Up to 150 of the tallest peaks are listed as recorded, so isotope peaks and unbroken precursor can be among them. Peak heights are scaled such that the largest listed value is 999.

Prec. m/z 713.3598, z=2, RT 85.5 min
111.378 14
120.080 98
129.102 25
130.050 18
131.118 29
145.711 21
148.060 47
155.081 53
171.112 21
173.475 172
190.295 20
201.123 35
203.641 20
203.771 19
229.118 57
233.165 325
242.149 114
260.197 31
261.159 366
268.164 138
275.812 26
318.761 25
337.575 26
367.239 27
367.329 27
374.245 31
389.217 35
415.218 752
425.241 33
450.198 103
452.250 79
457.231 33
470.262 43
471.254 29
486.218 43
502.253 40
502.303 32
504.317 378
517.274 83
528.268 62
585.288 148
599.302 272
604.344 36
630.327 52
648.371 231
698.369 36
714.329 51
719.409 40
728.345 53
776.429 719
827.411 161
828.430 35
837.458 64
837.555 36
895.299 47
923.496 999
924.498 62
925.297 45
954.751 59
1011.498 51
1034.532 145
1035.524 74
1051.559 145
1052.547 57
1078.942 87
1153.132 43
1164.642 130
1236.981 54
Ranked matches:
#1 LDLDAGLEPSPGLE, 0.99
Chemical formula: C62H100N14O24
Monoisotopic mass: 1424.7035 Da
Precursor error: +1.1 ppm
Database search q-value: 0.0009
Measured neutral mass: 1424.705 Da
Ion assignments:
130.05,y1-H2O
148.06,y1
201.12,a2
229.12,b2
242.15,internal AGL
268.16,internal PGL
415.22,y4
452.25,internal PSPGL
457.23,b4
502.25,y5
528.27,b5
585.29,b6
599.30,y6
698.37,b7
728.35,y7
827.41,b8
1011.50,b10

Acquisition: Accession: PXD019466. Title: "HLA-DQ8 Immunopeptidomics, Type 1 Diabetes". Source species: Homo sapiens. Recorded for this sample: material: B lymphoblastoid cells (EBV-transformed), HLA-DQ8 immunopurified peptides; extract: anti-HLA-DQ immunoaffinity, acid elution. The peptides were analyzed without enzymatic digestion. Note that the instrument was Orbitrap Fusion.